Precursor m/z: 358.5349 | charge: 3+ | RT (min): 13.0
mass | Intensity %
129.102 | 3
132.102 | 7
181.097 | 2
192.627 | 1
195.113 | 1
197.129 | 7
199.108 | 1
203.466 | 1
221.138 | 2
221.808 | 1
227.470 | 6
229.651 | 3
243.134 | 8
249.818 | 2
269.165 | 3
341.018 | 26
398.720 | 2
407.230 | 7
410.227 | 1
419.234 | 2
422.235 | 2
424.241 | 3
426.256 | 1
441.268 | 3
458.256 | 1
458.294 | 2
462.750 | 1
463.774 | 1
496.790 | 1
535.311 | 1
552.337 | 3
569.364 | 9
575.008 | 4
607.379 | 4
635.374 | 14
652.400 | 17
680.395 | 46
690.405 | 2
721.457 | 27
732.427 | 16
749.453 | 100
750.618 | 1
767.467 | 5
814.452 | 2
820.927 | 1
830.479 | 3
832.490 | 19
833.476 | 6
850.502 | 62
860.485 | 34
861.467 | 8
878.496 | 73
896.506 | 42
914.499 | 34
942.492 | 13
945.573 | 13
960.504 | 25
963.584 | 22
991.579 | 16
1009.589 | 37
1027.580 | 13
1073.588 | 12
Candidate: RARGKPM(ox)EL 0.90
Modified residues: oxidation on M7; Monoisotopic mass: 1072.5811 Da; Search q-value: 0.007; Protein's organism: Homo sapiens; Neutral mass: 1072.583 Da
Ion assignments:
132.102 → y1
192.627 → b3²⁺
221.138 → b4²⁺
243.134 → y2-H2O
398.720 → b7-NH3²⁺
407.230 → b7²⁺
424.241 → b4-NH3
441.268 → b4
462.750 → b8-H2O²⁺
552.337 → b5-NH3
569.364 → b5
749.453 → b7-CH4SO
878.496 → b8-CH4SO
914.499 → a8
942.492 → b8
1073.588 → prec

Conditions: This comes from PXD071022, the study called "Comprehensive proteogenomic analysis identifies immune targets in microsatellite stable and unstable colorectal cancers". organism=Homo sapiens. Experimental condition: material: primary tumor tissue (colon); clinical group: colorectal adenocarcinoma; extract: HLA class I peptides (W6/32 immunoprecipitation). Digestion: none; peptides measured without protease treatment. Acquired on Orbitrap Ascend.